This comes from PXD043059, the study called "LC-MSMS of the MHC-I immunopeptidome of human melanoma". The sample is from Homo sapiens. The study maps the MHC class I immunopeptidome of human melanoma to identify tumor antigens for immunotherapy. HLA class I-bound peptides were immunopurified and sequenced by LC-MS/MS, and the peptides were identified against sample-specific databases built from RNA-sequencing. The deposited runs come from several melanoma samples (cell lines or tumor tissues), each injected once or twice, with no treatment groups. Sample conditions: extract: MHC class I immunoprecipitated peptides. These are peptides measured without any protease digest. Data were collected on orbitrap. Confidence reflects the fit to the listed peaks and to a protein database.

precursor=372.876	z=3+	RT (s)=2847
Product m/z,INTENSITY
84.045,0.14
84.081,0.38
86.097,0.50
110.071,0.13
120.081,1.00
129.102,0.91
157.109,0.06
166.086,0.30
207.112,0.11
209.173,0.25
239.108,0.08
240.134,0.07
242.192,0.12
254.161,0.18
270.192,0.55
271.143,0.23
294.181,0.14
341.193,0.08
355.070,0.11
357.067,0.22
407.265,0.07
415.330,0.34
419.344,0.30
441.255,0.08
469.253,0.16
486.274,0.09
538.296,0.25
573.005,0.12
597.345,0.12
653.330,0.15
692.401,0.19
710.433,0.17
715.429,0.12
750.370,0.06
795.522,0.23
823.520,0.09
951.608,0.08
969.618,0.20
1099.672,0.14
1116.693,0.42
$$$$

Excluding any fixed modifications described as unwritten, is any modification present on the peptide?
No, there is none to report.

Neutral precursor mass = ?
Multiplying (m/z − 1.00728) by 3 gives a neutral mass of 1115.606 Da.

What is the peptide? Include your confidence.
RLPPDTRVY, 99%

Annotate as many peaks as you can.
86.097: imm L/I | 270.192: b2 | 538.296: y4 | 653.330: y5 | 750.370: y6
Further peaks fit a co-eluting peptide: RPSQKLLKF [z=3] - 166.086: y1 | 254.161: b2 | 294.181: y2 | 341.193: b3 | 407.265: y3 | 469.253: b4 | 597.345: b5 | 710.433: b6 | 823.520: b7 | 951.608: b8